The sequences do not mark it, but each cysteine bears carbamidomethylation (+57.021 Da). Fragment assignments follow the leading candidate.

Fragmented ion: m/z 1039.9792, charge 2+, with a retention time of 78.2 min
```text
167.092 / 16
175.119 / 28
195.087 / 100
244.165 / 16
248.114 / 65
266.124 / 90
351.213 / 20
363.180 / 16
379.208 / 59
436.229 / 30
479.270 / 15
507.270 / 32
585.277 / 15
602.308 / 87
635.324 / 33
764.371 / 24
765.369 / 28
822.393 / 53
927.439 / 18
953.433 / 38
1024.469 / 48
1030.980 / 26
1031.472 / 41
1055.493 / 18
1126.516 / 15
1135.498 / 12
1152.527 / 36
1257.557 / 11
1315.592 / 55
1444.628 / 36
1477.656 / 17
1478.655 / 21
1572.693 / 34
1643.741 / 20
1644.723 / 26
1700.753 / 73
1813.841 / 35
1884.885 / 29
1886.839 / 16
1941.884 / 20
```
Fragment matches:
175.119 → y(1) +R
363.180 → y(3) +GM
602.308 → y(6) +PAA
765.369 → y(7) +Y
822.393 → y(8) +G
953.433 → y(9) +M
1024.469 → y(10) +A
1152.527 → y(11) +Q
1315.592 → y(12) +Y
1444.628 → y(13) +E
1572.693 → y(14) +Q
1643.741 → y(15) +A
1700.753 → y(16) +G
1813.841 → y(17) +L
1884.885 → y(18) +A
1941.884 → y(19) +G
195.087 → b(2) +HG
266.124 → b(3) +A
379.208 → b(4) +L
436.229 → b(5) +G
507.270 → b(6) +A
635.324 → b(7) +Q
764.371 → b(8) +E
927.439 → b(9) +Y
1055.493 → b(10) +Q
1126.516 → b(11) +A
1257.557 → b(12) +M
1477.656 → b(14) +GY
585.277 → y(6)-NH3
1135.498 → y(11)-NH3
248.114 → b(3)-H2O
1886.839 → b(19)-H2O
167.092 → a(2)
351.213 → a(4)
479.270 → a(6)
1030.980 → precursor-H2O²⁺
1031.472 → precursor-NH3²⁺
1478.655 → b(14) M+1
Top hit: HGALGAQEYQAMGYPAAGMR
Assignment confidence: 0.99
Modifications: none; Chemical formula: C89H135N27O27S2; Cleavages seen: 16 of 19; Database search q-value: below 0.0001; Source protein: Glutamate--tRNA ligase 2 (gltX2, Q5LRH2); Residues: 244-263; Protein's organism: Ruegeria pomeroyi; Precursor neutral mass: 2077.944 Da; Order taken from the database: P15-A17, G18-M19

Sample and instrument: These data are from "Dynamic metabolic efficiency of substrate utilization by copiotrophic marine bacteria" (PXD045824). Species listed for the study: Alteromonas macleodii and Ruegeria pomeroyi DSS-3. Sample conditions: strain: DSS-3; material: cells; medium: acetate. Digestion: trypsin. The data come from Orbitrap Fusion.